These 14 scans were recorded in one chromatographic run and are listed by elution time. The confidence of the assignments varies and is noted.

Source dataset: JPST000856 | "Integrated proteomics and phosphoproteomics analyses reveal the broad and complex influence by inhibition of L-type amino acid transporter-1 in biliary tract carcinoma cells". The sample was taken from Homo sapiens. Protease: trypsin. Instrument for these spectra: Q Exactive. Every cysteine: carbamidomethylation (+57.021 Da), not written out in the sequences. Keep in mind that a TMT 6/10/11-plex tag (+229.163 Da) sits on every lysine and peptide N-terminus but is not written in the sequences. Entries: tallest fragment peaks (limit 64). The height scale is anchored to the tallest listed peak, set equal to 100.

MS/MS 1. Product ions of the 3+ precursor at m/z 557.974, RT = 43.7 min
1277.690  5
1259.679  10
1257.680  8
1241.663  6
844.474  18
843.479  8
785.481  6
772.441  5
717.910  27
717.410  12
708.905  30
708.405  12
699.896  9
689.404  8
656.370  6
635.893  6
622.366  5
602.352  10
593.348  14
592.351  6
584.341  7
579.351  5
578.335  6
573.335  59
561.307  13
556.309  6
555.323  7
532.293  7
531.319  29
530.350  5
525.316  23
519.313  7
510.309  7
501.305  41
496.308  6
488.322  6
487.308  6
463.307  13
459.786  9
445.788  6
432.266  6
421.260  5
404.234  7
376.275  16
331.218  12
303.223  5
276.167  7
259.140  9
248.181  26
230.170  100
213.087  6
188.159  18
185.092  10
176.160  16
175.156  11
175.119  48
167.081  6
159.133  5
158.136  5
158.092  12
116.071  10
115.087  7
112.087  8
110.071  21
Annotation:
ion	m/z
y1 +R	175.119
y2 +T	276.167
y5 +PSL	573.335
y7(2+) +KT[Phospho]	556.309
b1 +T	331.218
b2 +T	432.266
b3 +E	561.307
b4(2+) +K	459.786
y1-NH3	158.092
y2-NH3	259.140
y5-H2O	555.323
y6-H3PO4	656.370
y9-H3PO4(2+)	622.366
b5-H3PO4(2+)	501.305
b7-H3PO4(2+)	593.348
a1	303.223
parent-H3PO4(3+)	525.316
R-NH3 immonium	112.087
intact tag	230.170
ID: TTEKT[Phospho]PSLTR
Confidence: 99%

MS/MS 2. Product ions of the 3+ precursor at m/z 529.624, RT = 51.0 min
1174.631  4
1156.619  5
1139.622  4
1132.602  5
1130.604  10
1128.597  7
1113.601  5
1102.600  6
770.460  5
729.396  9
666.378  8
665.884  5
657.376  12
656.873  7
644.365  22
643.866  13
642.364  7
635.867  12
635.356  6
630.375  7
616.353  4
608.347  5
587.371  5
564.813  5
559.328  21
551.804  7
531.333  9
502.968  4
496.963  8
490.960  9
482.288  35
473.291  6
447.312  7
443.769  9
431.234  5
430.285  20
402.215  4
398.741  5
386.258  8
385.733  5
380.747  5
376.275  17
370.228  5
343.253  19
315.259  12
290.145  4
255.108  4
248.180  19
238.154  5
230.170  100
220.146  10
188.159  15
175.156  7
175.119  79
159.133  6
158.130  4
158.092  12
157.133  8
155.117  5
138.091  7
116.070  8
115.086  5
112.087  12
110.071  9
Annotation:
ion	m/z
y1 +R	175.119
y2 +D	290.145
y4(2+) +IK	380.747
b1 +L	343.253
b2 +S	430.285
b3 +E	559.328
y1-NH3	158.092
y3-NH3	630.375
b4-H2O	642.364
b5-H3PO4	729.396
a1	315.259
a3	531.333
parent-H3PO4(3+)	496.963
R-NH3 immonium	112.087
intact tag	230.170
ID: LSETS[Phospho]IKDR
Confidence: 55%
Lower-ranked matches: LSET[Phospho]SIKDR - 45%
The site of the modification is ambiguous.

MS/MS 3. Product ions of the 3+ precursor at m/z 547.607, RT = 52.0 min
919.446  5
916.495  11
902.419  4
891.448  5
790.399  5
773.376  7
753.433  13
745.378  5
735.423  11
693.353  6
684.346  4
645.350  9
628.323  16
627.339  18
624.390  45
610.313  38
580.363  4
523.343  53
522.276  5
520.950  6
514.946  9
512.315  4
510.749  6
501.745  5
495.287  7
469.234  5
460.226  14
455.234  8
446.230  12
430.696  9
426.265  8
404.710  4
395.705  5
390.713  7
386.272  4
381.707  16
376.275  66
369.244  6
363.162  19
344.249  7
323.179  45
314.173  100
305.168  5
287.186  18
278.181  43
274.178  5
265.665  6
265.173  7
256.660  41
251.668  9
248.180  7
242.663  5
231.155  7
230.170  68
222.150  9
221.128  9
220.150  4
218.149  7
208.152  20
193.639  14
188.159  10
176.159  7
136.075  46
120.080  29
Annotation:
ion	m/z
y1 +K	376.275
y2 +F	523.343
y3 +T	624.390
y4 +E	753.433
y5 +Y	916.495
b1 +R	386.272
b1(2+)	193.639
b2(2+) +G	222.150
b4(2+) +S[Phospho]D	363.162
y4-H2O	735.423
b2-NH3	426.265
b3-H3PO4	512.315
b3-H3PO4(2+)	256.660
b4-H3PO4	627.339
b4-H3PO4(2+)	314.173
b5-H3PO4	790.399
b5-H3PO4(2+)	395.705
b6-H3PO4	919.446
b6-H3PO4(2+)	460.226
b7-H3PO4(2+)	510.749
parent-H3PO4(3+)	514.946
F immonium	120.080
Y immonium	136.075
intact tag	230.170
ID: RGS[Phospho]DYETFK
Confidence: 99%

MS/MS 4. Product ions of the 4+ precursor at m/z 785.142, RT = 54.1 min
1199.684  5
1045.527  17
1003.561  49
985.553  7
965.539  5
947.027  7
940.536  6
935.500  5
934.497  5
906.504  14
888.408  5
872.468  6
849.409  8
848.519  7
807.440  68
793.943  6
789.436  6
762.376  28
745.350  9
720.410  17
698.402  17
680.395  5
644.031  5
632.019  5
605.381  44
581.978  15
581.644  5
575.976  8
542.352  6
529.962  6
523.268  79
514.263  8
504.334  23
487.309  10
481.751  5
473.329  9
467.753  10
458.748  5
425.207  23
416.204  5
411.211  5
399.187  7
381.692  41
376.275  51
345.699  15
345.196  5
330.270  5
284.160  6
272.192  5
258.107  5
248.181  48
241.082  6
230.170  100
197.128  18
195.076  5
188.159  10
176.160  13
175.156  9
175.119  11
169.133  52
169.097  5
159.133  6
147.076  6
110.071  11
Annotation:
ion	m/z
y1 +K	376.275
y2 +Q	504.334
y3 +T	605.381
y4 +D	720.410
y5 +S	807.440
y6 +V	906.504
y7 +P	1003.561
y9 +PV	1199.684
b4	762.376
b4(2+)	381.692
b5 +S	849.409
b5(2+)	425.207
b6(2+) +I	481.751
y5-H2O	789.436
y7-H2O	985.553
b4-NH3	745.350
b5-H2O(2+)	416.204
b7-H3PO4	1045.527
b7-H3PO4(2+)	523.268
b10-H3PO4(2+)	793.943
PV-CO internal	169.133
PV internal	197.128
PVS internal	284.160
PVSD internal	399.187
PSK internal	542.352
intact tag	230.170
ID: RTCDSIT[Phospho]PSKSS[Phospho]PVPVSDTQK
Confidence: 80%
Lower-ranked matches: RTCDSIT[Phospho]PSKS[Phospho]SPVPVSDTQK - 15%
The site of the modification is ambiguous.

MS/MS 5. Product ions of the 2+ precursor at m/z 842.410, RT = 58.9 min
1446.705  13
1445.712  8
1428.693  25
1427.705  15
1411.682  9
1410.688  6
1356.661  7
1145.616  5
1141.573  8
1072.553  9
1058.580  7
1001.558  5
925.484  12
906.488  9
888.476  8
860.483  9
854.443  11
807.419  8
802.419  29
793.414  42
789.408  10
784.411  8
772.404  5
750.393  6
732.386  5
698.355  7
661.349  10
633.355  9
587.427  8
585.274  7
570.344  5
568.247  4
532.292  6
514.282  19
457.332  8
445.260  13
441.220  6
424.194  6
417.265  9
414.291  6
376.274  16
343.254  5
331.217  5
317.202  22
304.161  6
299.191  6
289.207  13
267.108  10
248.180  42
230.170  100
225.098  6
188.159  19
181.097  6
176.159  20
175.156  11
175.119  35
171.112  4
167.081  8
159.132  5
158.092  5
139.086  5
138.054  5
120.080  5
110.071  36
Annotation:
ion	m/z
y1 +R	175.119
y2 +E	304.161
y3 +H	441.220
y5 +GS	585.274
y6 +L	698.355
y8 +GV	854.443
y9 +A	925.484
y10 +F	1072.553
b1 +S	317.202
b2 +Q	445.260
y1-NH3	158.092
y3-NH3	424.194
y5-NH3	568.247
y11-H3PO4	1141.573
b3-H3PO4	514.282
b4-H3PO4	661.349
b5-H3PO4	732.386
b6-H3PO4	789.408
b7-H3PO4	888.476
b8-H3PO4	1001.558
b9-H3PO4	1058.580
b10-H3PO4	1145.616
a1	289.207
a2	417.265
parent-H3PO4(2+)	793.414
LG internal	171.112
SH internal	225.098
HE internal	267.108
H immonium	110.071
F immonium	120.080
intact tag	230.170
ID: SQS[Phospho]FAGVLGSHER
Confidence: 99%

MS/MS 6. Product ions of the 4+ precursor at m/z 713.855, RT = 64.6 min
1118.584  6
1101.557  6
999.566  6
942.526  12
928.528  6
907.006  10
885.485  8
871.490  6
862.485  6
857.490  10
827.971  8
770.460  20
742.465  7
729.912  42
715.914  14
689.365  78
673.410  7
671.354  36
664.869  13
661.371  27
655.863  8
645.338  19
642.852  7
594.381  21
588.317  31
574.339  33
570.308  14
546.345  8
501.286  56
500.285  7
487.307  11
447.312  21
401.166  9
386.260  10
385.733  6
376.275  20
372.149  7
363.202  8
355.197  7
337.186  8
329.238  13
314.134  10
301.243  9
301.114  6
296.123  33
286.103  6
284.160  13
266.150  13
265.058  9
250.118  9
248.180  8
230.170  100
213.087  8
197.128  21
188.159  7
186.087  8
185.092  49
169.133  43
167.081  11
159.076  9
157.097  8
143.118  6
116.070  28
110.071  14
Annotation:
ion	m/z
y1 +P	116.070
b1 +V	329.238
b2 +G	386.260
b3 +D	501.286
b4 +S	588.317
b5 +T	689.365
b7 +PV	885.485
b9 +SE	1101.557
b10(2+) +K	729.912
b12(2+) +PV	827.971
b13(2+) +S	871.490
b14(2+) +A	907.006
b15(2+) +A	942.526
y2-H3PO4	185.092
y2-H2O	265.058
y3-H3PO4	314.134
y4-H3PO4	401.166
b4-H2O	570.308
b5-H2O	671.354
b13-H2O(2+)	862.485
a1	301.243
a5	661.371
a7	857.490
SA internal	159.076
PV-CO internal	169.133
AN internal	186.087
PV internal	197.128
PVS-H2O internal	266.150
PVS internal	284.160
DAN internal	301.114
PVSA internal	355.197
DANA internal	372.149
EK internal	487.307
SEK internal	574.339
VSEK internal	673.410
PVSEK internal	770.460
intact tag	230.170
ID: VGDSTPVSEKPVSAAVDANASES[Phospho]P
Confidence: 95%

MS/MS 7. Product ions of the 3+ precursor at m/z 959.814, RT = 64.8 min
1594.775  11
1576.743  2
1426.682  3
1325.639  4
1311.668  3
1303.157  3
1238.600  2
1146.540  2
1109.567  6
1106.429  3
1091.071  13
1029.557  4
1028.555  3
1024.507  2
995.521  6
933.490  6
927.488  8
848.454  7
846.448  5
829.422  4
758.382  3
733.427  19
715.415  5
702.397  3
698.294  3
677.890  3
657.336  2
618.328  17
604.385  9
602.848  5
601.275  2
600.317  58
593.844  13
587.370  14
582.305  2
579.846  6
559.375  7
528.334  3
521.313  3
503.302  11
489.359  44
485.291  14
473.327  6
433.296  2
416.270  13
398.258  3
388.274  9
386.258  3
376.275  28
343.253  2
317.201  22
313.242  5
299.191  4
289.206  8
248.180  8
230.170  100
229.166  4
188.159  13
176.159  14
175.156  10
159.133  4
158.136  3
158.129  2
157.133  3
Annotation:
ion	m/z
y1 +K	376.275
y2 +L	489.359
y3 +D	604.385
y4 +E	733.427
y5 +D	848.454
y6 +F	995.521
y7 +N	1109.567
y8 +E	1238.600
y9 +S	1325.639
y10 +T	1426.682
y12 +PA	1594.775
b1 +S	317.201
b2 +V	416.270
b3 +S	503.302
y4-H2O	715.415
b2-H2O	398.258
b3-H2O	485.291
b4-NH3	600.317
b5-NH3	657.336
a1	289.206
a2	388.274
intact tag	230.170
ID: SVSNGT[Phospho]AKPATSENFDEDLK
Confidence: 55%
Lower-ranked matches: SVSNGTAKPAT[Phospho]SENFDEDLK - 25%; SVS[Phospho]NGTAKPATSENFDEDLK - 5%; another sequence or form - 15%
The site of the modification is ambiguous.

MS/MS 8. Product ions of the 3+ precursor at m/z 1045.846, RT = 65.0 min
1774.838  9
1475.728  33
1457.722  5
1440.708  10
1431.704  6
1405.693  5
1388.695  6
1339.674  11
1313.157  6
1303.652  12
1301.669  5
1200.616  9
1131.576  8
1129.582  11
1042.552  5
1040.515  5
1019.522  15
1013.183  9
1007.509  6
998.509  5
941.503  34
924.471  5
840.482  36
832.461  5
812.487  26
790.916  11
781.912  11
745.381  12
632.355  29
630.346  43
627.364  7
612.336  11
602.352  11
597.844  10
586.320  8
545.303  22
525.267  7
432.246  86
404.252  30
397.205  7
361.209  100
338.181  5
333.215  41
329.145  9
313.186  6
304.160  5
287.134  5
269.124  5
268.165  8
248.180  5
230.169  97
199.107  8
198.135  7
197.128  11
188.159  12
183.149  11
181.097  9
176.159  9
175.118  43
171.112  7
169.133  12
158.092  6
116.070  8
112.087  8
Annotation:
ion	m/z
y1 +R	175.118
y2 +E	304.160
y4 +QI	545.303
y6 +AE	745.381
y8 +PV	941.503
y9 +T	1042.552
y10 +S	1129.582
y11 +A	1200.616
y12 +T	1301.669
y13 +S	1388.695
y14 +S	1475.728
y17 +PSD	1774.838
b1 +M	361.209
b2 +A	432.246
b4 +PT	630.346
b6 +PI	840.482
b9(2+) +PTR	597.844
y1-NH3	158.092
y2-NH3	287.134
y8-NH3	924.471
y14-H2O	1457.722
y25-H3PO4(2+)	1303.652
b4-H2O	612.336
b10-H3PO4(2+)	632.355
b13-H3PO4(2+)	781.912
b18-H3PO4(2+)	998.509
a1	333.215
a2	404.252
a4	602.352
a6	812.487
parent-H3PO4(3+)	1013.183
PV-CO internal	169.133
VA internal	171.112
PT-H2O internal	181.097
PV internal	197.128
PT internal	199.107
PVA internal	268.165
AEQ internal	329.145
PVAE internal	397.205
PVAEQ internal	525.267
R-NH3 immonium	112.087
intact tag	230.169
ID: MAPTPIPTRS[Phospho]PSDSSTASTPVAEQIER
Confidence: 98%

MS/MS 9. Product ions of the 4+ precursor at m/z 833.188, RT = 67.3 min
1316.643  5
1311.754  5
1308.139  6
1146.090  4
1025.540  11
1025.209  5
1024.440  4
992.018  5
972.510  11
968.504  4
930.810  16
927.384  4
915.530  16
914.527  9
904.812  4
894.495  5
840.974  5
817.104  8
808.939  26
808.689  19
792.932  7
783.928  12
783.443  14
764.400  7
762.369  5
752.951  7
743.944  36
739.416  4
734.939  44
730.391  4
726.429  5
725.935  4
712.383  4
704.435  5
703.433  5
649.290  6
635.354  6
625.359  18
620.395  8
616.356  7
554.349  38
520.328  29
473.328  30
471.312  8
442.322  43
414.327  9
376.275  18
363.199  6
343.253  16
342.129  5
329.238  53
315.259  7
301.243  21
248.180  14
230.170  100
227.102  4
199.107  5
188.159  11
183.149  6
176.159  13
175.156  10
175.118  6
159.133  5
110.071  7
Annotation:
ion	m/z
y1 +K	376.275
y3 +GS	520.328
y4 +D	635.354
y5 +E	764.400
y7(2+) +QK	625.359
y9(2+) +LD	739.416
b1 +V	329.238
b2 +I	442.322
b5 +PED	783.443
y7-H2O(2+)	616.356
b14-H3PO4(2+)	992.018
a1	301.243
a2	414.327
parent-H3PO4(4+)	808.689
PED internal	342.129
DQKE internal	730.391
intact tag	230.170
parent-H3PO4(4+)+i	808.939
ID: VIPEDAS[Phospho]ESEEKLDQKEDGSK
Confidence: 60%
Lower-ranked matches: VIPEDASES[Phospho]EEKLDQKEDGSK - 30%
The site of the modification is ambiguous.

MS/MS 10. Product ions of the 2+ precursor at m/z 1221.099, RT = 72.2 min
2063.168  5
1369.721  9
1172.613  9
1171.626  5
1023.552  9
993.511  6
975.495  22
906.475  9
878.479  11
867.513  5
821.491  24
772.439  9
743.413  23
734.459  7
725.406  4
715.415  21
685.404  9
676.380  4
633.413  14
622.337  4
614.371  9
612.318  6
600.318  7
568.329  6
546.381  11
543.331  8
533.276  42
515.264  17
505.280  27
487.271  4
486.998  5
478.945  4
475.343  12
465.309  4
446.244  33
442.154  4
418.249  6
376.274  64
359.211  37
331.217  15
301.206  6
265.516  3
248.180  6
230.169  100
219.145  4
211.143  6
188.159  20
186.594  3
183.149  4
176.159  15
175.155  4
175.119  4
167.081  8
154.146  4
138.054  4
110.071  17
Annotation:
ion	m/z
y1 +K	376.274
y2 +V	475.343
y3 +A	546.381
y4 +S	633.413
y5 +T	734.459
y6 +S	821.491
y8 +SD	1023.552
b1 +E	359.211
b2 +S	446.244
b3 +S	533.276
b5 +PL	743.413
b6 +Y	906.475
b7 +S	993.511
b3-H2O	515.264
b4-H2O	612.318
b5-H2O	725.406
b7-H2O	975.495
a1	331.217
a2	418.249
a3	505.280
a5	715.415
a6	878.479
PL-CO internal	183.149
PL internal	211.143
intact tag	230.169
ID: ESSPLYSPT[Phospho]FSDSTSAVK
Confidence: 65%
Lower-ranked matches: ESSPLYS[Phospho]PTFSDSTSAVK - 30%
The site of the modification is ambiguous.

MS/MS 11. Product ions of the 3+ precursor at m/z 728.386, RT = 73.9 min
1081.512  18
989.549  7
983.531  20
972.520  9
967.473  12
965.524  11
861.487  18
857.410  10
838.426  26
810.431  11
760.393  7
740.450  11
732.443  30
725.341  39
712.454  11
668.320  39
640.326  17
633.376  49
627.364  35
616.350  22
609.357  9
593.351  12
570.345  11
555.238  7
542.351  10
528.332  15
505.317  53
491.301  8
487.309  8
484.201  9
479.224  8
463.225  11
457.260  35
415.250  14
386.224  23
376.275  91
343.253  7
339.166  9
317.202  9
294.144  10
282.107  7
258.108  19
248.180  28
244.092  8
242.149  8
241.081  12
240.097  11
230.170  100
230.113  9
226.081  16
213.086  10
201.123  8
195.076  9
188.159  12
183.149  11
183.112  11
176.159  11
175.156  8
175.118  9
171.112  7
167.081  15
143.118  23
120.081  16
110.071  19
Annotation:
ion	m/z
y1 +K	376.275
y2 +E	505.317
y3 +Q	633.376
y4 +V	732.443
y5 +E	861.487
y6 +Q	989.549
b1 +S	317.202
b2 +S[Phospho]	484.201
b3 +A	555.238
b4 +I	668.320
b5 +G	725.341
b6 +I	838.426
b7 +E	967.473
b8 +N	1081.512
y2-H2O	487.309
y3-NH3	616.350
y6-NH3	972.520
b2-H3PO4	386.224
b3-H3PO4	457.260
b4-H3PO4	570.345
b5-H3PO4	627.364
b6-H3PO4	740.450
b8-H3PO4	983.531
a4	640.326
a6	810.431
IG-CO internal	143.118
IG internal	171.112
EN-H2O internal	226.081
QE-CO internal	230.113
QE-H2O internal	240.097
IQ internal	242.149
EN internal	244.092
QE internal	258.108
intact tag	230.170
ID: SS[Phospho]AIGIENIQEVQEK
Confidence: 98%

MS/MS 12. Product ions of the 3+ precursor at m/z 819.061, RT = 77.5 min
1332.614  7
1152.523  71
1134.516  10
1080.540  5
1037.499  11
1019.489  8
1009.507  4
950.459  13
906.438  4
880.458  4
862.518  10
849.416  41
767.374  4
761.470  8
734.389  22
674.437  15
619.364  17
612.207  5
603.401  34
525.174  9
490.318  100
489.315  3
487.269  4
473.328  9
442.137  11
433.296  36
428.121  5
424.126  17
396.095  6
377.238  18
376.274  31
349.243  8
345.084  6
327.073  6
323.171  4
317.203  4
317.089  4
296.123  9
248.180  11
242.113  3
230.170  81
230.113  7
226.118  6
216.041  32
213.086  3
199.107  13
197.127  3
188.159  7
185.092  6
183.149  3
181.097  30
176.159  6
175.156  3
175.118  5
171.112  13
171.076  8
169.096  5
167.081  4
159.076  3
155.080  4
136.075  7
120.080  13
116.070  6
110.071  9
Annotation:
ion	m/z
y1 +K	376.274
y2 +G	433.296
y4 +LG	603.401
y5 +A	674.437
y6 +S	761.470
y7 +T	862.518
b1 +F	377.238
b2 +L	490.318
b3 +E	619.364
b4 +D	734.389
b5 +D	849.416
b6 +T	950.459
b7 +S	1037.499
b8 +D	1152.523
b7-H2O	1019.489
b8-H2O	1134.516
b10-H3PO4	1332.614
a1	349.243
a7	1009.507
SA internal	159.076
LG internal	171.112
DP-CO internal	185.092
DP internal	213.086
T[Phospho]Y-CO internal	317.089
T[Phospho]Y-H2O internal	327.073
T[Phospho]Y internal	345.084
PT[Phospho]Y-H2O internal	424.126
PT[Phospho]Y internal	442.137
F immonium	120.080
Y immonium	136.075
intact tag	230.170
ID: FLEDDTSDPT[Phospho]YTSALGGK
Confidence: 60%
Lower-ranked matches: FLEDDTSDPTY[Phospho]TSALGGK - 35%
The site of the modification is ambiguous.

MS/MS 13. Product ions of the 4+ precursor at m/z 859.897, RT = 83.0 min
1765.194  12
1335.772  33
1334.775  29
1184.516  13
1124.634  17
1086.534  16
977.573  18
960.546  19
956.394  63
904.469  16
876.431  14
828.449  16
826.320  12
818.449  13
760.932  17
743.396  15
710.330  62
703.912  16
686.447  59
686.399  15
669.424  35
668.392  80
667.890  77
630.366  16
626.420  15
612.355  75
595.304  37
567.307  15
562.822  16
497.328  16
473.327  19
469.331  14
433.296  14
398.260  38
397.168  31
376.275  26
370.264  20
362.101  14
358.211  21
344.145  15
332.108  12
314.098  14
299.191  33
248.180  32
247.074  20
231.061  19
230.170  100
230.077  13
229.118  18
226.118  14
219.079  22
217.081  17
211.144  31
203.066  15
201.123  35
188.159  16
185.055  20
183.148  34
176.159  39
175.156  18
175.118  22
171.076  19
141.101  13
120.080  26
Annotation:
ion	m/z
y1 +R	175.118
y4 +PGK	686.447
y6 +YQ	977.573
y7 +F	1124.634
y7(2+)	562.822
y9 +PL	1334.775
y9(2+)	667.890
b1 +S[Phospho]	397.168
b3 +VV	595.304
b4 +D	710.330
b6 +MD	956.394
b8 +LD	1184.516
y4-NH3	669.424
y6-NH3	960.546
b2-H3PO4	398.260
b3-H3PO4	497.328
b4-H3PO4	612.355
b5-H3PO4	743.396
b8-H3PO4	1086.534
a3	567.307
PL-CO internal	183.148
DL-CO internal	201.123
DD-CO internal	203.066
PL internal	211.144
DT internal	217.081
DM-CO internal	219.079
QP internal	226.118
DL internal	229.118
DN internal	230.077
DD internal	231.061
DM internal	247.074
DDT-H2O internal	314.098
DDT internal	332.108
DLD internal	344.145
PLF internal	358.211
DMD internal	362.101
F immonium	120.080
intact tag	230.170
y9(2+)+i	668.392
y9+i	1335.772
ID: S[Phospho]VVDMDLDDTDDGDDNAPLFYQPGKR
Confidence: 90%

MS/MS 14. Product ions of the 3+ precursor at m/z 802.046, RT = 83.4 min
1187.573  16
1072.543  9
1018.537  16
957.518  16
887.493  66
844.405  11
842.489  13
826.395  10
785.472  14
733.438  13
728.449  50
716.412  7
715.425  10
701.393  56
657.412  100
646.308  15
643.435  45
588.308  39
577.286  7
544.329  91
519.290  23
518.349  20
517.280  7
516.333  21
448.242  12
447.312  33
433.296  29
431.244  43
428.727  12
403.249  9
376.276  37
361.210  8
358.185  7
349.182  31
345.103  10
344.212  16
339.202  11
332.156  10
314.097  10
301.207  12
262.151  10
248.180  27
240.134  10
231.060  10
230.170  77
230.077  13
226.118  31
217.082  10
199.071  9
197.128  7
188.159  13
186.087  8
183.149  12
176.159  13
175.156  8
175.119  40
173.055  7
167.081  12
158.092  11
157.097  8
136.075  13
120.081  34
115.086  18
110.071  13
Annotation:
ion	m/z
y1 +R	175.119
y2 +S	262.151
y3 +S	349.182
y5 +GI	519.290
b1 +N	344.212
b2 +S	431.244
b3 +L	544.329
b4 +L	657.412
b5 +A	728.449
b6 +G	785.472
b7 +G	842.489
b8 +D	957.518
b9 +D	1072.543
b10 +D	1187.573
y1-NH3	158.092
y3-NH3	332.156
y6-H3PO4	588.308
y7-H3PO4	701.393
y9-H3PO4	887.493
y10-H3PO4	1018.537
a2	403.249
a3	516.333
GD internal	173.055
AGG internal	186.087
DT-H2O internal	199.071
DT internal	217.082
GGD internal	230.077
DD internal	231.060
GGDD internal	345.103
intact tag	230.170
ID: NSLLAGGDDDTMSVIS[Phospho]GISSR
Confidence: 99%